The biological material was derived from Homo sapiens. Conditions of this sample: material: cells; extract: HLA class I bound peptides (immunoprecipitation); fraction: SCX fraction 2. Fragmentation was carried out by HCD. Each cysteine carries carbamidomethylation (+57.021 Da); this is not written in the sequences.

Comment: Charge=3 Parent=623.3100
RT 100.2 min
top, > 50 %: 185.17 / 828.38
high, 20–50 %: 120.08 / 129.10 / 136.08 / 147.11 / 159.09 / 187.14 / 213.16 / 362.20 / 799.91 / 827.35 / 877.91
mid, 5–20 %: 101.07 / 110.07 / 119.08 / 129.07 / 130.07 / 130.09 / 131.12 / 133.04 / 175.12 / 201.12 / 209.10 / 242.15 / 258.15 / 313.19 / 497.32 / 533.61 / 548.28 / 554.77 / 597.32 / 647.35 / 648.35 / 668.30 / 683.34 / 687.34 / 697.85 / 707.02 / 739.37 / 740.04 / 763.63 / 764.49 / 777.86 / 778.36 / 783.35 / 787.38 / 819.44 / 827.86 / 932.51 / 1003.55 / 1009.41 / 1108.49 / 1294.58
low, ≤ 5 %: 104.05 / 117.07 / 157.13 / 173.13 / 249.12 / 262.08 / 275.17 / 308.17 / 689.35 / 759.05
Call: IVTCGADRNAYVWSQK (99%)
Mods: only the fixed ones; Formula: C81H126N24O25S; Calculated monoisotopic mass: 1866.9047 Da; Share of listed intensity explained: 53%; Protein match: Actin-related protein 2/3 complex subunit 1A (ARPC1A, Q92747)
Peak annotations: [(101.07, "Imm-Q"), (129.07, "internal GA"), (129.10, "y1-H2O"), (130.09, "y1-NH3"), (133.04, "Imm-C(cam)"), (136.08, "Imm-Y"), (147.11, "y1"), (159.09, "Imm-W"), (173.13, "internal VT-CO"), (185.17, "a2"), (201.12, "internal VT"), (213.16, "b2"), (258.15, "y2-NH3"), (262.08, "internal TC"), (275.17, "y2"), (362.20, "y3"), (548.28, "y4"), (647.35, "y5"), (697.85, "y12 2+"), (777.86, "y13 2+"), (778.36, "y13 2+ isotope"), (828.38, "y14 2+"), (877.91, "y15 2+")]